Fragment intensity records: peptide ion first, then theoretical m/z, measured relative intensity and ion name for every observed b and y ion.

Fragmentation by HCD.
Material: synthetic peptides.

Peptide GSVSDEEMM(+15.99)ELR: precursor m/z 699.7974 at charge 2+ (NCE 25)
175.1190	51	y1+
288.2030	20	y2+
331.1612	19	b4+
578.2365	22	y9++
627.7707	17	y10++
695.3215	22	y5+
824.3641	20	y6+
953.4067	45	y7+
1068.4336	33	y8+
1155.4657	100	y9+

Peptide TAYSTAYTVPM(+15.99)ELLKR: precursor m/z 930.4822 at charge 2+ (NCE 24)
175.1190	7	y1+
336.1554	5	b3+
595.2722	14	b6+
633.3497	4	y10++
758.3356	5	b7+
762.9081	18	y13++
844.4398	34	y14++
859.3832	4	b8+
902.5128	100	y7+
958.4517	6	b9+
1001.5812	26	y8+
1102.6289	47	y9+
1265.6923	48	y10+
1336.7294	18	y11+

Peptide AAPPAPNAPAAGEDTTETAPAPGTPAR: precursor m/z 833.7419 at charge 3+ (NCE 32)
143.0815	1	b2+
175.1190	3	y1+
240.1343	4	b3+
299.6690	12	y6++
337.1870	2	b4+
343.2088	6	y3+
383.7140	6	y8++
408.2242	10	b5+
419.2325	2	y9++
444.2565	1	y4+
501.2780	4	y5+
598.3307	29	y6+
619.3198	3	b7+
669.3679	4	y7+
690.3569	11	b8+
766.4206	100	y8+
787.4097	6	b9+
837.4577	11	y9+
858.4468	2	b10+
905.4343	1	y19++
929.4839	3	b11+
938.5054	14	y10+
986.5054	1	b12+
1067.5480	5	y11+
1115.5480	2	b13+
1168.5957	2	y12+
1230.5750	1	b14+
1331.6227	2	b15+
1384.6703	1	y14+
1432.6703	1	b16+

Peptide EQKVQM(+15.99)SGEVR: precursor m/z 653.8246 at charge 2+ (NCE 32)
175.1190	82	y1+
258.1085	23	b2+
274.1874	26	y2+
386.2034	5	b3+
460.2514	9	y4+
485.2718	32	b4+
525.2740	81	y9++
547.2834	43	y5+
589.3033	21	y10++
613.3304	74	b5+
694.3188	39	y6+
822.3774	92	y7+
921.4459	100	y8+
1049.5408	27	y9+

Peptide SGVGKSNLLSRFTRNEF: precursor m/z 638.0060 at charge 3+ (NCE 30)
145.0608	4	b2+
166.0863	26	y1+
244.1292	7	b3+
283.1401	1	y4++
301.1506	3	b4+
429.2456	2	b5+
516.2776	2	b6+
528.7647	2	y8++
550.3146	2	b11++
585.3067	3	y9++
630.3206	3	b7+
641.8488	3	y10++
698.8702	11	y11++
742.3862	57	y12++
743.4046	18	b8+
752.4232	3	b14++
806.4337	19	y13++
813.3890	2	y6+
834.9445	100	y14++
873.9659	2	b16++
884.4786	7	y15++

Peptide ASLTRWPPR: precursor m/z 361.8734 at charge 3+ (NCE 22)
159.0764	10	b2+
175.1190	7	y1+
272.1717	5	y2+
356.2061	8	y5++
369.2245	6	y3+
406.7243	26	b7++
406.7299	26	y6++
463.2720	85	y7++
506.7880	100	y8++
529.3093	2	b5+
555.3038	4	y4+

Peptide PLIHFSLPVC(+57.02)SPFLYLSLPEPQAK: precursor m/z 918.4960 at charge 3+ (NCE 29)
147.1128	10	y1+
211.1441	12	b2+
443.2613	56	y4+
461.2871	5	b4+
572.3038	9	y5+
626.3314	8	b11++
669.3566	100	y6+
674.8577	9	b12++
695.3875	9	b6+
748.3920	18	b13++
751.9163	12	y13++
782.4407	29	y7+
804.9340	17	b14++
808.4716	23	b7+
869.4727	60	y8+
875.4476	6	y15++
886.4656	14	b15++
982.5568	27	y9+
1004.5928	9	b9+
1145.6201	33	y10+
1164.6234	15	b10+
1251.6554	15	b11+